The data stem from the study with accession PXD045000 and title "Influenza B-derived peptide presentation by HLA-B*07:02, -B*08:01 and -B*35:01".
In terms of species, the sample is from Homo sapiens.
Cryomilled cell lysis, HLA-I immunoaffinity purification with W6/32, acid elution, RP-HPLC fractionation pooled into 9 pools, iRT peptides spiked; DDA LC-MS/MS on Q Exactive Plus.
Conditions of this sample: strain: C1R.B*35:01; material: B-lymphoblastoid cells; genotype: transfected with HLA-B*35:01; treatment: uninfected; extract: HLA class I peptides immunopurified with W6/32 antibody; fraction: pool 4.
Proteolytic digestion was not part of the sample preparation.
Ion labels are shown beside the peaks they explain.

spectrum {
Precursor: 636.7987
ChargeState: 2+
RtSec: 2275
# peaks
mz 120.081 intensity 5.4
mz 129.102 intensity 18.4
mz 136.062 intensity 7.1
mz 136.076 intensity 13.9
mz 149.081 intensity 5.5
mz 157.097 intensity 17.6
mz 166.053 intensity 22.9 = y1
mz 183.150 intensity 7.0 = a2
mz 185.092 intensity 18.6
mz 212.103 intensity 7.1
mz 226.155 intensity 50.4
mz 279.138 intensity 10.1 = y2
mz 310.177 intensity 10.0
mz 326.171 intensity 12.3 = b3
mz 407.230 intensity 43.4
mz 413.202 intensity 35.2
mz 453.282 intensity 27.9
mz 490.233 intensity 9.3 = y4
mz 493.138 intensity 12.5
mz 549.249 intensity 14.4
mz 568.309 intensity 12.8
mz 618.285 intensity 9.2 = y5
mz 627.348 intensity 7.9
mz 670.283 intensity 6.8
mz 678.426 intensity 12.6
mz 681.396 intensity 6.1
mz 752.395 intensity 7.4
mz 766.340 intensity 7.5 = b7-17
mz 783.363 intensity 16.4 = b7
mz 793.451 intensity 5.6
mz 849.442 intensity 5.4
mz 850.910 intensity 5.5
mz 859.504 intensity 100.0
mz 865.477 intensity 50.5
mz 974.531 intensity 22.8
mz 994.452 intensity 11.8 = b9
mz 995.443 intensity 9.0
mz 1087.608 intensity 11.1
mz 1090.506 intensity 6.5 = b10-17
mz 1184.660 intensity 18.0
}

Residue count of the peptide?
It contains 11 residues.

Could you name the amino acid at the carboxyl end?
M = methionine.

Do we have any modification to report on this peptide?
Yes, it has oxidation on M11.

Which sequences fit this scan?
LPDNTNQPNIM(ox) - 0.99
Likely also present: SPIDPKNIPKY/2 at m/z 636.35, with b2 185.092, y2 310.177, y3 407.230, b4 413.202, b7 752.395, y7 859.504, b8 865.477, y8 974.531, y9 1087.608, y10 1184.660